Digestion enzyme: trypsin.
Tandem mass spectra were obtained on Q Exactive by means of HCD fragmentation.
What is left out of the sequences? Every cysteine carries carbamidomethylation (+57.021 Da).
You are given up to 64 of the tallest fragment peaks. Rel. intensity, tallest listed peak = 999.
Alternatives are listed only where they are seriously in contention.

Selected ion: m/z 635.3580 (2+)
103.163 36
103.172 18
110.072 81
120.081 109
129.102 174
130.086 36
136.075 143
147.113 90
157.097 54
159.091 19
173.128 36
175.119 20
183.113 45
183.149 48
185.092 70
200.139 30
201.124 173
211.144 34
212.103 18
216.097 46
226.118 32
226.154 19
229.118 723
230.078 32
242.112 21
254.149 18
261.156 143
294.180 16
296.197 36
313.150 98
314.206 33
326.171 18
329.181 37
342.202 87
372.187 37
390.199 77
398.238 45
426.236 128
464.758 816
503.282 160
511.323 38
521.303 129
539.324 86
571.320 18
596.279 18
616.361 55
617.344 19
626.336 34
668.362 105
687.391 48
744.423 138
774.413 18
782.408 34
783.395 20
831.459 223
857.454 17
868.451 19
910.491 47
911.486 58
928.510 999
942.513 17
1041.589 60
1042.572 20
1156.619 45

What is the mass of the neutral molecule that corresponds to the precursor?
1268.701 Da, the result of (m/z minus 1.00728) times 2.

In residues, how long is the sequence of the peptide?
Number of residues: 12.

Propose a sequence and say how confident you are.
IDIPSGAILENK, probability 99%

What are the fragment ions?
147.113 y1, 261.156 y2, 390.199 y3, 503.282 y4, 616.361 y5, 744.423 y7, 831.459 y8, 928.510 y9, 464.758 y9^2+, 1041.589 y10, 521.303 y10^2+, 1156.619 y11, 229.118 b2, 342.202 b3, 129.102 y1-H2O, 130.086 y1-NH3, 372.187 y3-H2O, 910.491 y9-H2O, 911.486 y9-NH3, 201.124 a2, 314.206 a3, 157.097 internal PS-CO, 183.149 internal IP-CO, 185.092 internal PS, 211.144 internal IP, 216.097 internal SGA, 242.112 internal PSG, 313.150 internal PSGA, 326.171 internal DIP, 329.181 internal SGAI, 426.236 internal PSGAI